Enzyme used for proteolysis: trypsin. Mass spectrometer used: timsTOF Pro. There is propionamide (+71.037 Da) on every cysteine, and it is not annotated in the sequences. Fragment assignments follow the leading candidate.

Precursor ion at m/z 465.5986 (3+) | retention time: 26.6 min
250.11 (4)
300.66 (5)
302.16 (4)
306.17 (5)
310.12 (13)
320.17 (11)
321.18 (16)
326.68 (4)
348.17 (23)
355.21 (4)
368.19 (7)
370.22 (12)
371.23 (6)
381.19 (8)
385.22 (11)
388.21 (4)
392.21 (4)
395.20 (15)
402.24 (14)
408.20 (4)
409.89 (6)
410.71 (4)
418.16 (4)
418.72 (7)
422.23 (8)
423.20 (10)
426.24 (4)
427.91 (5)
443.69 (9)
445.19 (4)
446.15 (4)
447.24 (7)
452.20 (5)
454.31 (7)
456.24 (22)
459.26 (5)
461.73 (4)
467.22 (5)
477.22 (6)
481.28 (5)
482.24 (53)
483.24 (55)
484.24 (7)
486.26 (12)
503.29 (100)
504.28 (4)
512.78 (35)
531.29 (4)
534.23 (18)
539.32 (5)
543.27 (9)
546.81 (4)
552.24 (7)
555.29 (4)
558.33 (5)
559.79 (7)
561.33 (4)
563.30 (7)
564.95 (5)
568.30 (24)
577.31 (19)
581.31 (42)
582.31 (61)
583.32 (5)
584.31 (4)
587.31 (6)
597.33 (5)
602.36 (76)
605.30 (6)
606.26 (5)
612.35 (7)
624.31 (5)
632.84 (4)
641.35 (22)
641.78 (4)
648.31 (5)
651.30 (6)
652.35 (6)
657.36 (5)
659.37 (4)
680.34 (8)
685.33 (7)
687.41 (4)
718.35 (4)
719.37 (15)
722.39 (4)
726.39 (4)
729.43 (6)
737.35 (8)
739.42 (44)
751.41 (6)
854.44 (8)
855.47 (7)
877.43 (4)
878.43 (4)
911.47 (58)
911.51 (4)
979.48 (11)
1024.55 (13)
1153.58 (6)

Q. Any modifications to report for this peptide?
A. Nope.

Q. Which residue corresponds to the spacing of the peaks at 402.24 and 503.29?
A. Subtraction gives 101.05, which matches the residue mass of threonine (T) (101.05).

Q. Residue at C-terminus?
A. Arginine, i.e. R.

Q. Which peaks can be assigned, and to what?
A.
503.29  y4
602.36  y5
911.47  y8
739.42  y6
512.78  y9++
568.30  y10-H2O++
641.35  y11++
456.24  y8++
577.31  y10++
402.24  y3
1024.55  y9
486.26  y4-NH3
370.22  y6++
320.17  b6-NH3++
385.22  y3-NH3
423.20  internal-LGDH
854.44  y7
418.72  y7-H2O++
447.24  y8-H2O++
371.23  b3
1153.58  y10
504.28  y9-NH3++
722.39  y6-NH3
388.21  b7-H2O++
632.84  y11-NH3++

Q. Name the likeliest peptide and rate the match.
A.
- IKELGDHVTNLR (prob. 0.99)